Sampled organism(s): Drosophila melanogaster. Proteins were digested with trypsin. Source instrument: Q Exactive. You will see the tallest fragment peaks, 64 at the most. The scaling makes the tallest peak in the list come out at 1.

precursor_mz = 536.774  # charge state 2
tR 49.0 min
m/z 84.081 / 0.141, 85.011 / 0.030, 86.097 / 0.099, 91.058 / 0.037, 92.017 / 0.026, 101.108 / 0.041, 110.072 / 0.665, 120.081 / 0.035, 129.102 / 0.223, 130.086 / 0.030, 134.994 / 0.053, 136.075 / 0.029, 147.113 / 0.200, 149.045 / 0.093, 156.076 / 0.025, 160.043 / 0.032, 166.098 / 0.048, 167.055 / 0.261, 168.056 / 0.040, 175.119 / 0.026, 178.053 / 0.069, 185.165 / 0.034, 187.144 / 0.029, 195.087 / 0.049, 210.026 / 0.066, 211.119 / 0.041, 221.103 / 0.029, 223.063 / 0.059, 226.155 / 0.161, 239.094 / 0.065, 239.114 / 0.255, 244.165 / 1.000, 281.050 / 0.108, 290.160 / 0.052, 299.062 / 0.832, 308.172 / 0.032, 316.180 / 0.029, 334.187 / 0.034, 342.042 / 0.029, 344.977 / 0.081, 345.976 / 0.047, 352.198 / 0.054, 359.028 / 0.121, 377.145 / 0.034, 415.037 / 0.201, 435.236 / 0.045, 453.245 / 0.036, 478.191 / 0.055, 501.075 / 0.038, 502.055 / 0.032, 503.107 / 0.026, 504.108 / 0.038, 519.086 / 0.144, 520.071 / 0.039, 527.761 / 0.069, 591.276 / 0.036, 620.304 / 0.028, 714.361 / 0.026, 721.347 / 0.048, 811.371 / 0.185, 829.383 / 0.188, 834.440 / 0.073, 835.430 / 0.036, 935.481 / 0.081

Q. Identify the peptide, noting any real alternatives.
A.
1. HTITFNDPK	99%

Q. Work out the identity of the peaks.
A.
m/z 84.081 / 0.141 immonium K-NH3, 85.011 / 0.030 unassigned, 86.097 / 0.099 immonium L/I, 91.058 / 0.037 unassigned, 92.017 / 0.026 unassigned, 101.108 / 0.041 immonium K, 110.072 / 0.665 immonium H, 120.081 / 0.035 immonium F, 129.102 / 0.223 y1-H2O+, 130.086 / 0.030 y1-NH3+, 134.994 / 0.053 unassigned, 136.075 / 0.029 unassigned, 147.113 / 0.200 y1+, 149.045 / 0.093 unassigned, 156.076 / 0.025 unassigned, 160.043 / 0.032 unassigned, 166.098 / 0.048 unassigned, 167.055 / 0.261 unassigned, 168.056 / 0.040 unassigned, 175.119 / 0.026 unassigned, 178.053 / 0.069 unassigned, 185.165 / 0.034 unassigned, 187.144 / 0.029 unassigned, 195.087 / 0.049 unassigned, 210.026 / 0.066 unassigned, 211.119 / 0.041 a2+, 221.103 / 0.029 b2-H2O+, 223.063 / 0.059 unassigned, 226.155 / 0.161 y2-H2O+, 239.094 / 0.065 unassigned, 239.114 / 0.255 b2+, 244.165 / 1.000 y2+, 281.050 / 0.108 unassigned, 290.160 / 0.052 unassigned, 299.062 / 0.832 unassigned, 308.172 / 0.032 unassigned, 316.180 / 0.029 unassigned, 334.187 / 0.034 b3-H2O+, 342.042 / 0.029 unassigned, 344.977 / 0.081 unassigned, 345.976 / 0.047 unassigned, 352.198 / 0.054 b3+, 359.028 / 0.121 unassigned, 377.145 / 0.034 internal FND, 415.037 / 0.201 unassigned, 435.236 / 0.045 b4-H2O+, 453.245 / 0.036 b4+, 478.191 / 0.055 internal TFND, 501.075 / 0.038 unassigned, 502.055 / 0.032 unassigned, 503.107 / 0.026 unassigned, 504.108 / 0.038 unassigned, 519.086 / 0.144 unassigned, 520.071 / 0.039 unassigned, 527.761 / 0.069 unassigned, 591.276 / 0.036 unassigned, 620.304 / 0.028 y5+, 714.361 / 0.026 b6+, 721.347 / 0.048 y6+, 811.371 / 0.185 b7-H2O+, 829.383 / 0.188 b7+, 834.440 / 0.073 y7+, 835.430 / 0.036 unassigned, 935.481 / 0.081 y8+